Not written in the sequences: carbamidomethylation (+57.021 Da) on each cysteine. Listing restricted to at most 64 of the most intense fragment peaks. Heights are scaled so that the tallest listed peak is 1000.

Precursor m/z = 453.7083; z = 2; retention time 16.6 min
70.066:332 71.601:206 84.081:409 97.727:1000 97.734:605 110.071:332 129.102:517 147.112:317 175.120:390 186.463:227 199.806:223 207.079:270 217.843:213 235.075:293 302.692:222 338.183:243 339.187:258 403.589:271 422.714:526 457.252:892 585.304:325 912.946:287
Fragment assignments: immonium P = 70.066 | y1 = 175.120 | a2 = 207.079 | b2 = 235.075 | y4 = 457.252 | y6 = 585.304
Candidates: {"M(ox)SSGAPQGR": "high, 98%"}
PTMs: oxidation on M1; Calculated monoisotopic mass: 905.4025 Da; Matched intensity: 30%; Bonds covered: 4 of 8; Protein match: Nuclear mitotic apparatus protein 1 (Numa1, E9Q7G0); Position in protein: 1873-1881; Species: Mus musculus; Neutral mass: 905.402 Da

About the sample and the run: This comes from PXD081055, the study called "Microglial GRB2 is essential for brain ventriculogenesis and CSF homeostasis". The sample analysed here came from Mus musculus. The sample: material: whole brain; genotype: wild type (Grb2 fl/fl control). Proteins were digested with trypsin. The instrument in this experiment was Q Exactive Plus; ions were fragmented by HCD.